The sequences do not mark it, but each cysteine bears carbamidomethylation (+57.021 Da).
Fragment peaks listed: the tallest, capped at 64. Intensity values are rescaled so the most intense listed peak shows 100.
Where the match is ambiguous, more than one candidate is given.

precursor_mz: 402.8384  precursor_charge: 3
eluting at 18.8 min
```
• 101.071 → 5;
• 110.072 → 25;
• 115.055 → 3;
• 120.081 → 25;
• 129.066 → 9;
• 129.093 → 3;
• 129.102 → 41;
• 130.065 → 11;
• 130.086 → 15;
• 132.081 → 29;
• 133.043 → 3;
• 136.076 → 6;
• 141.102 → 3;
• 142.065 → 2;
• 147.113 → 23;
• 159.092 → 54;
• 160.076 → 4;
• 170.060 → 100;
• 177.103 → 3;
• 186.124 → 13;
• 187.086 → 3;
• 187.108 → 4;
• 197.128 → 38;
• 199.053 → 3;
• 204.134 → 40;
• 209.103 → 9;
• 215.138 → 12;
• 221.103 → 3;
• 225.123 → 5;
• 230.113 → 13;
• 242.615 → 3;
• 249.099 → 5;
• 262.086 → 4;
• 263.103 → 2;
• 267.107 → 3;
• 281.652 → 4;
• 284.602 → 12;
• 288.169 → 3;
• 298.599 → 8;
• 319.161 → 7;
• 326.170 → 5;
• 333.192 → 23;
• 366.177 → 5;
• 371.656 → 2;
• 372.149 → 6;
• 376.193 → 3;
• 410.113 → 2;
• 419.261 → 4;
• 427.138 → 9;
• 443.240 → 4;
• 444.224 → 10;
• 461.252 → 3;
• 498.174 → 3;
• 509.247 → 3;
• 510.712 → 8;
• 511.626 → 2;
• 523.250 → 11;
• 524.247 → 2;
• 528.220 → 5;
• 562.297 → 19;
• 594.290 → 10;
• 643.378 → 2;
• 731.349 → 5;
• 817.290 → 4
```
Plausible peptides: {"WCEHAGFDGK": 0.99}
Chemical formula: C53H71N15O16S | Theoretical neutral mass: 1205.4924 Da | Error: +0.8 ppm | Bond coverage: 7 of 9 | From protein: Properdin-like (LOC106572045, A0A1S3MDI6) | Precursor neutral mass: 1205.493 Da | Residues the ladder does not order: C2-E3, G6-F7
Peak assignments:
mz,ion
159.092,immonium W
129.102,y1-H2O+
204.134,y2+
110.072,immonium H
120.081,immonium F
147.113,y1+
130.086,y1-NH3+
186.124,y2-H2O+
523.250,y5+
594.290,y6+
427.138,int CEH
510.712,y9++
319.161,y3+
366.177,y7++
731.349,y7+
187.108,y2-NH3+
133.043,immonium C(cam)
498.174,int CEHA

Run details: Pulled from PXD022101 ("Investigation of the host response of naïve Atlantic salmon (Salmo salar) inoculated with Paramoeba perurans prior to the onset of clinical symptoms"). Sample organism: Salmo salar. Experimental condition: material: blood serum. The proteins underwent trypsin digestion. Fragment spectra were generated by HCD and measured on Q Exactive.